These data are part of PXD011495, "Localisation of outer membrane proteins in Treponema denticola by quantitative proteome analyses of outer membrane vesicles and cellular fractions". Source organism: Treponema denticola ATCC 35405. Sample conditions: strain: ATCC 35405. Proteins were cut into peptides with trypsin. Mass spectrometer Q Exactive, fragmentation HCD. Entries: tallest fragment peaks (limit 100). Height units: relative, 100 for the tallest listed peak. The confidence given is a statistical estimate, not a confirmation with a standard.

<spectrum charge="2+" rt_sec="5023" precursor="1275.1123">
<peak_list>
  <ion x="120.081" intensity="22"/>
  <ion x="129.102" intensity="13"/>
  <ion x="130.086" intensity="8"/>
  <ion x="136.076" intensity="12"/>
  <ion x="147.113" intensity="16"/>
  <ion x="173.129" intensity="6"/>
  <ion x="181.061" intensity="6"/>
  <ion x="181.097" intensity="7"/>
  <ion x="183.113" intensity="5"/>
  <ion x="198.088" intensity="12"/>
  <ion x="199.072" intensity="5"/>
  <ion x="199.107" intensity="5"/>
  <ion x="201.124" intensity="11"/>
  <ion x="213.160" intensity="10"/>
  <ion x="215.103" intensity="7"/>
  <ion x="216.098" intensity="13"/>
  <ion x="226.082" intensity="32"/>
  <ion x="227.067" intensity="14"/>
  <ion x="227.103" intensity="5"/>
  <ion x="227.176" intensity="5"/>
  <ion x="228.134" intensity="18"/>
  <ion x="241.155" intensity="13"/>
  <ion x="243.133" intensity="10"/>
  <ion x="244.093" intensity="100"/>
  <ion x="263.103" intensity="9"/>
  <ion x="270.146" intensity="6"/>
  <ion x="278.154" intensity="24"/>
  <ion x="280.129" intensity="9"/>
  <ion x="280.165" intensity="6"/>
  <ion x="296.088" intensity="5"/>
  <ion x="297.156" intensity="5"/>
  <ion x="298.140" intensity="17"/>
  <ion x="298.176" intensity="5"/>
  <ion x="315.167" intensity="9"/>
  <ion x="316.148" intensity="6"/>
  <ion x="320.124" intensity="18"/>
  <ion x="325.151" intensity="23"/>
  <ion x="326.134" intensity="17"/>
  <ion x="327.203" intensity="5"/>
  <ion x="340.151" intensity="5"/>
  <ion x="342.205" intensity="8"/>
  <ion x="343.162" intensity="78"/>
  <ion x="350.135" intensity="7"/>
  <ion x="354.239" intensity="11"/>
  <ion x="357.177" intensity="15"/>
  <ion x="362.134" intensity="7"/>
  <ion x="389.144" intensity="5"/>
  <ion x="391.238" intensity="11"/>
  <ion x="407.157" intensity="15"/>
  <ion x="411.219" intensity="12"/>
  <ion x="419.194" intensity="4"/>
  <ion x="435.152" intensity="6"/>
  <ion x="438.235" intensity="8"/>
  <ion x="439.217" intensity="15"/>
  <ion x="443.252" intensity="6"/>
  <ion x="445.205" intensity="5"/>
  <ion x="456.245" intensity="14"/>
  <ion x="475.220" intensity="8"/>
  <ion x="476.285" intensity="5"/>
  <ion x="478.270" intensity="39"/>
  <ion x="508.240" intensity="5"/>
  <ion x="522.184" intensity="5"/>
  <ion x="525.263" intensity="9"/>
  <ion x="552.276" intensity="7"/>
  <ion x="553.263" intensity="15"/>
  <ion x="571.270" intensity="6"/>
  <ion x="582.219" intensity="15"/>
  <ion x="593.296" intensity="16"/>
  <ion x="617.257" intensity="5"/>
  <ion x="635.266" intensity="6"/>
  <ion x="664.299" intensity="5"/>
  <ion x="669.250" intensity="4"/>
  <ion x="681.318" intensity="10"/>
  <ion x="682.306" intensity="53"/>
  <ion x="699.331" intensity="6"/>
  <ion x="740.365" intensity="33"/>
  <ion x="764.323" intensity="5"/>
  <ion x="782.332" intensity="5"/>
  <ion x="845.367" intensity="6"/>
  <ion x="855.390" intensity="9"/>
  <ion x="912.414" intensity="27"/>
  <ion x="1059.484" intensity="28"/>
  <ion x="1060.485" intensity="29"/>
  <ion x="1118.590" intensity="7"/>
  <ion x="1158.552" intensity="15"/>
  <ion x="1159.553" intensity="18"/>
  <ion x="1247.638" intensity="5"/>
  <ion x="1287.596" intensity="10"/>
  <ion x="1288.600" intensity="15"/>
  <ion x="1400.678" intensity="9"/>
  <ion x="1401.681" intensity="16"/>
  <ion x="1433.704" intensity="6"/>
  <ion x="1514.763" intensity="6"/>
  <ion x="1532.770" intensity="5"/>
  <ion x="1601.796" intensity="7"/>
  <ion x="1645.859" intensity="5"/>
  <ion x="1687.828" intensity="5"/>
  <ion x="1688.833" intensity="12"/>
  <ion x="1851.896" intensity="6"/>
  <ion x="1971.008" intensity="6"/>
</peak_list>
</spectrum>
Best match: QDVLNEYSSLLEVFGDFDSLMK (0.99)
Modified residues: none | Monoisotopic mass: 2548.2043 Da | Precursor error: +2.2 ppm | Explained intensity: 75% | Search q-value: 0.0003 | From protein: Chemotaxis protein CheA (cheA, F7IW68) | Protein positions: 416-437 | Organism: Treponema denticola | Order not shown by the fragments: Q1-D2, N5-E6, S8-L10
Assignments: imm F (120.081), y1-H2O (129.102), y1-NH3 (130.086), imm Y (136.076), y1 (147.113), internal SL-CO (173.129), internal SL-H2O (183.113), internal SL (201.124), internal VL (213.160), internal DV (215.103), a2 (216.098), b2-H2O (226.082), b2-NH3 (227.067), internal LL (227.176), internal LN (228.134), internal LE (243.133), b2 (244.093), internal DF (263.103), y2 (278.154), a3 (315.167), internal FGD (320.124), b3-H2O (325.151), b3-NH3 (326.134), internal VLN (327.203), internal LEV (342.205), b3 (343.162), internal FDS (350.135), internal LNE (357.177), internal NEY-H2O (389.144), y3 (391.238), internal NEY (407.157), internal VFGD (419.194), internal GDFD (435.152), b4-H2O (438.235), b4-NH3 (439.217), internal SLLE (443.252), b4 (456.245), y4 (478.270), b5-H2O (552.276), b5-NH3 (553.263), y5 (593.296), b6-H2O (681.318), b6-NH3 (682.306), b6 (699.331), y6 (740.365), b7-NH3 (845.367), y7 (855.390), y8 (912.414), y9 (1059.484), y9 isotope (1060.485), y10 (1158.552), y10 isotope (1159.553), y11 (1287.596), y11 isotope (1288.600), y12 (1400.678), y15 (1687.828)